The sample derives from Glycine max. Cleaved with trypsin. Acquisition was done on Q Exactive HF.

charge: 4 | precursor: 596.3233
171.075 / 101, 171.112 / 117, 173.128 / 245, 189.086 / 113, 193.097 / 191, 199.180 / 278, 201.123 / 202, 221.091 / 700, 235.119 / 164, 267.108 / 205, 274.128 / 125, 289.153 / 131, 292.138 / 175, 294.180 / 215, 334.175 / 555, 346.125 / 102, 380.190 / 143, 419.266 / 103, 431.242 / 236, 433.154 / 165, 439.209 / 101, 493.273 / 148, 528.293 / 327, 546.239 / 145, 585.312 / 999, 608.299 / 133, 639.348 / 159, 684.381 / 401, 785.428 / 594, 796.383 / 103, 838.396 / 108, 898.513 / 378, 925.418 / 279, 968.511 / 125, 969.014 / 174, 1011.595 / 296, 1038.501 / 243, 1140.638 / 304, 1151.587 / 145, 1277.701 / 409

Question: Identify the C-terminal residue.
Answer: Lysine, K.

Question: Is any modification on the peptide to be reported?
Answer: Nope.

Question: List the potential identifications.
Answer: YGIISTEDLIHEIITVGPHFK (very high, 99%)

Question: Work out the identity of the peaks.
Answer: 171.075 int. ST-H2O, 171.112 int. GI, 173.128 int. IS-CO, 189.086 int. ST, 193.097 a2, 201.123 int. IS, 221.091 b2, 235.119 int. PH, 267.108 int. HE, 292.138 int. GPH, 294.180 y2, 334.175 b3, 346.125 int. TED, 380.190 int. IHE, 431.242 y3, 433.154 int. STED, 439.209 int. GPHF, 493.273 int. LIHE, 528.293 y4, 585.312 y5, 639.348 y11^2, 684.381 y6, 785.428 y7, 898.513 y8, 968.511 y17^2, 969.014 y17^2 M+1, 1011.595 y9, 1140.638 y10, 1277.701 y11

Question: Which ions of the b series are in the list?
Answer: b2 and b3.

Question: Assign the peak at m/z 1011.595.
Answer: The ion at m/z 1011.595 is y9, corresponding to the last 9 residues (IITVGPHFK), charge 1+.

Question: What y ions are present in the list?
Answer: y2, y3, y4, y5, y6, y7, y8, y9, y10, y11 and y17.

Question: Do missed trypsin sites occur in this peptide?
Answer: Zero.